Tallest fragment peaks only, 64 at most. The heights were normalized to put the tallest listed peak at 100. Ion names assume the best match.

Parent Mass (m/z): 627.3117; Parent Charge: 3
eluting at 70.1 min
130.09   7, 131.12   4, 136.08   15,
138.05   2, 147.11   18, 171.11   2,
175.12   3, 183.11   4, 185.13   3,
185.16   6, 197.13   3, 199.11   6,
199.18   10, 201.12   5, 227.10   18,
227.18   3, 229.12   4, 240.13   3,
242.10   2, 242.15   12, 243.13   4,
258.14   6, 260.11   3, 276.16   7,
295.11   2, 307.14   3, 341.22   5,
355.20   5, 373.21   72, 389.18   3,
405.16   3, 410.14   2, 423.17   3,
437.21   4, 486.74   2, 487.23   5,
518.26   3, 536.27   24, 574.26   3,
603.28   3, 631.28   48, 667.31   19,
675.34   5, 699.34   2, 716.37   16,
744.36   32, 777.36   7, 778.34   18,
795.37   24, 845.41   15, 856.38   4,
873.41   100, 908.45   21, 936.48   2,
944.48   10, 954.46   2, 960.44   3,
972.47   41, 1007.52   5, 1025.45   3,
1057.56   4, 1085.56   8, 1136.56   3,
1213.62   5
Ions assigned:
mz,ion
147.11,y1
276.16,y2
373.21,y3
536.27,y4
667.31,y5
795.37,y6
908.45,y7
1007.52,y8
1136.56,y9
487.23,b4
574.26,b5
631.28,b6
744.36,b7
873.41,b8
437.21,b8++
972.47,b9
486.74,b9++
1085.56,b10
1213.62,b11
130.09,y1-NH3
258.14,y2-H2O
355.20,y3-H2O
518.26,y4-H2O
777.36,y6-H2O
778.34,y6-NH3
389.18,y6-H2O++
307.14,b6-H2O++
856.38,b8-NH3
954.46,b9-H2O
603.28,a6
716.37,a7
845.41,a8
944.48,a9
1057.56,a10
171.11,int GL
199.11,int PE-CO
201.12,int EV-CO
227.10,int PE
229.12,int EV
242.15,int IQ
243.13,int LE
260.11,int QM
295.11,int MY
341.22,int VIQ
423.17,int QMY
136.08,imm Y
Peptide call: RSNESGLEVIQMYPEK [0.99]
Calculated monoisotopic mass: 1878.9146 Da
Intensity explained: 91%
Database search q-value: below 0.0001
Source protein: Apoptosis-inducing factor 1, mitochondrial (aifm1, A0A8C4I295)
Species: Dicentrarchus labrax
Order not fixed by the main ion series: R1-E4

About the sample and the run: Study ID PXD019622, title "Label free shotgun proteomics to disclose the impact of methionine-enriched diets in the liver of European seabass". Source species: Dicentrarchus labrax. The sample: material: liver; time: 85 days of feeding. Proteolysis was carried out with trypsin. Instrument = Q Exactive.